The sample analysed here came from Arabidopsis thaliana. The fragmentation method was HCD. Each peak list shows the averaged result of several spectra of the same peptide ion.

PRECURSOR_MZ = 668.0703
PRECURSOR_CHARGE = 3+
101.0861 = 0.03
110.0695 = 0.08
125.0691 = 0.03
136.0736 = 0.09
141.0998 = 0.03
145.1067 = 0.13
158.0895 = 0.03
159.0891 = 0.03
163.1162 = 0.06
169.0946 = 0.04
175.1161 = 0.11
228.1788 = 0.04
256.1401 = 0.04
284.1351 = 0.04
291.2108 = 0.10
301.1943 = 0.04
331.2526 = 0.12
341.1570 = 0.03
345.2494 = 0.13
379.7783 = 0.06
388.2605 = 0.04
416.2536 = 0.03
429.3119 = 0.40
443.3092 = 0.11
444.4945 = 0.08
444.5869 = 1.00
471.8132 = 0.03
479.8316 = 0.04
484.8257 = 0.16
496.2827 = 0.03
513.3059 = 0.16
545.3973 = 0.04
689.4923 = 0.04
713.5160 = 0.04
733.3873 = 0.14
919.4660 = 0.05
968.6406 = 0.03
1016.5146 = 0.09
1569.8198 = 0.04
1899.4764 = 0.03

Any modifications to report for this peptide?
Yes, modified as follows: an iTRAQ 4-plex tag on the N-terminus, an iTRAQ 4-plex tag on K1 and an iTRAQ 4-plex tag on K2.

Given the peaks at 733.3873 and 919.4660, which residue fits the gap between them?
Here the gap is 186.0787, a match for tryptophan (W) with its residue mass of 186.0793.

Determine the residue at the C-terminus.
The residue is arginine (R).

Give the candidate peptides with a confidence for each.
{"(itraq4)-K(itraq4)K(itraq4)PVTPWGYPALGR": 0.99}

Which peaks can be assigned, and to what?
136.07 → Imm-Y
145.11 → tag ion
158.09 → y1-NH3
159.09 → Imm-W
175.12 → y1
341.16 → PWG internal
345.25 → b2++
416.25 → y4
443.31 → b4++
484.83 → b5-H2O++
496.28 → y5-NH3
513.31 → y5
689.49 → b2
733.39 → y7
919.47 → y8
968.64 → b5-H2O
1016.51 → y9

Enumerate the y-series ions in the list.
y1, y4, y5, y7, y8 and y9.

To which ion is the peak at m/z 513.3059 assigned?
The annotation at m/z 513.3059 is y5, which stands for the last 5 residues (PALGR), charge 1+.